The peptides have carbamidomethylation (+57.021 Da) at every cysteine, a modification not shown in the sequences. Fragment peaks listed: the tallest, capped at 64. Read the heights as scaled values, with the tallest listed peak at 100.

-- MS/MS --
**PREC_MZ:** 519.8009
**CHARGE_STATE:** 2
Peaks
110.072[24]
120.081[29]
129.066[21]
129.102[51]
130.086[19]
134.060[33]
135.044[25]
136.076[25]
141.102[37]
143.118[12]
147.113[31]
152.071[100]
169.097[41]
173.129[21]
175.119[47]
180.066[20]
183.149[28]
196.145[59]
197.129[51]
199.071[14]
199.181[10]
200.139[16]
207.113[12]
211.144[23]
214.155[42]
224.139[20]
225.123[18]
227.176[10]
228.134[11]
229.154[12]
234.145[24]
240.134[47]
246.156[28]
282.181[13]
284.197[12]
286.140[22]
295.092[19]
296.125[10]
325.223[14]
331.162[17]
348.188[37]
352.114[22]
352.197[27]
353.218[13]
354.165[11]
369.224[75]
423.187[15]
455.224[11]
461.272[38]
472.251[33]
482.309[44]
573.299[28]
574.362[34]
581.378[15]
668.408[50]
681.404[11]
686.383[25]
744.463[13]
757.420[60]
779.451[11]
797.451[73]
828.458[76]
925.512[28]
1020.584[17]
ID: LPAALTPEAR
Reliability: almost certain, 99%
Runners-up: none
Molecular formula: C46H79N13O14
Theoretical neutral mass: 1037.5869 Da
Precursor mass error: +0.3 ppm
Bonds covered: 8 of 9
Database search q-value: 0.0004
Protein match: Cullin-associated NEDD8-dissociated protein 1 (LOC118274220, A0A2H1WDM1)
Taxon: Spodoptera frugiperda
Observed mass: 1037.587 Da
Order not fixed by the main ion series: P7-E8
Peak labels: 175.119 is y1; 183.149 is a2; 211.144 is b2; 240.134 is int(PAA); 246.156 is y2; 282.181 is b3; 325.223 is a4; 353.218 is b4; 455.224 is y4-NH3; 472.251 is y4; 573.299 is y5; 686.383 is y6; 757.420 is y7; 828.458 is y8; 925.512 is y9

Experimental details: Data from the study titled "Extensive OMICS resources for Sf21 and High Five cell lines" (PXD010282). Species in the dataset: Spodoptera frugiperda and Trichoplusia ni. Sample conditions: strain: Sf21; material: cells; extract: tryptic peptides, high pH reversed-phase prefractionated; method: MaxQuant Andromeda peak list, HCD FTMS. enzyme=trypsin. These are deconvoluted peaks, so an ion of higher charge, the precursor included, can appear at its 1+ m/z.